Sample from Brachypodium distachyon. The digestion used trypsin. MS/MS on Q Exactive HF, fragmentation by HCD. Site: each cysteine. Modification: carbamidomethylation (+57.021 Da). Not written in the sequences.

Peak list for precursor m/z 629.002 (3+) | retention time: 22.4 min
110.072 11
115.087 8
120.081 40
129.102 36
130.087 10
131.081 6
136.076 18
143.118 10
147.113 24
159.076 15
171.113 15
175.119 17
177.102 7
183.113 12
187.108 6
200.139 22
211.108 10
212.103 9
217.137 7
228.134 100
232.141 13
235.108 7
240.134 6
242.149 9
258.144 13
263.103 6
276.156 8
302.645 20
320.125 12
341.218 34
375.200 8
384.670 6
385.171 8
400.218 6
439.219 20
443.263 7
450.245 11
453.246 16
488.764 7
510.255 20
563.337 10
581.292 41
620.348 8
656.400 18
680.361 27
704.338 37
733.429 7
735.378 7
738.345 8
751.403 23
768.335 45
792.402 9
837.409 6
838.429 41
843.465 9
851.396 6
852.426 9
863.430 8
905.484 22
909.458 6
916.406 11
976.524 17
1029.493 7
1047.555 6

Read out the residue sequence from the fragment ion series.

The precursor at m/z 629.002, charge 3+, has a neutral mass of 1883.984 Da.

In the y series, reading runs from the C-terminus and begins at water plus a proton (19.018):
y1 147.113: +128.095 = K
y2 276.156: +129.043 = E
y3 439.219: +163.063 = Y
y4 510.255: +71.036 = A
y5 581.292: +71.037 = A
y6 680.361: +99.069 = V
y7 751.403: +71.042 = A
y8 838.429: +87.026 = S
y9 909.458: +71.029 = A
Step from the final y ion to the whole peptide (MH+): 975.53 = a gap, not read here

Reading the b ions from the N-terminus, with a proton (1.007) as the start:
b2 171.113: +170.106 = a gap (could be A + V, or G + L/I, in either order)
b3 242.149: +71.036 = A
b5 450.245: +208.096 = a gap (could be A + H, in either order)
b7 620.348: +170.103 = a gap (could be A + V, or G + L/I, in either order)
b8 733.429: +113.081 = L/I
b10 905.484: +172.055 = a gap (could be D + G, in either order)
b11 976.524: +71.040 = A
b12 1047.555: +71.031 = A

Combined: <gap 170.106>A<gap 208.096><gap 170.103>L<gap 172.055>AASAVAAYEK. These steps give only the mass of each gap. Each L may be isoleucine.

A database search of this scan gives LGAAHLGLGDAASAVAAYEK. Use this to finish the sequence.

LG weighs 170.106, for the gap of 170.106.
AH weighs 208.096, for the gap of 208.096.
LG weighs 170.106, for the gap of 170.103.
GD weighs 172.048, for the gap of 172.055.
Total: 1883.974 Da calculated, 1883.984 Da from the precursor.

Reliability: almost certain, 99%
Peaks accounted for: 228.134 = GLG internal, 838.429 = y8, 581.292 = y5, 129.102 = y1-H2O, 341.218 = LGLG internal, 680.361 = y6, 147.113 = y1, 751.403 = y7, 905.484 = b10, 510.255 = y4, 439.219 = y3, 136.076 = imm. Y, 976.524 = b11, 453.246 = b10^2, 171.113 = b2, 159.076 = AS internal, 258.144 = y2-H2O, 450.245 = b5, 110.072 = imm. H, 130.087 = y1-NH3, 143.118 = a2, 211.108 = y3-H2O^2, 242.149 = b3, 620.348 = b7, 276.156 = y2, 733.429 = b8, 488.764 = b11^2, 235.108 = AY internal, 131.081 = AS-CO internal, 909.458 = y9, 1047.555 = b12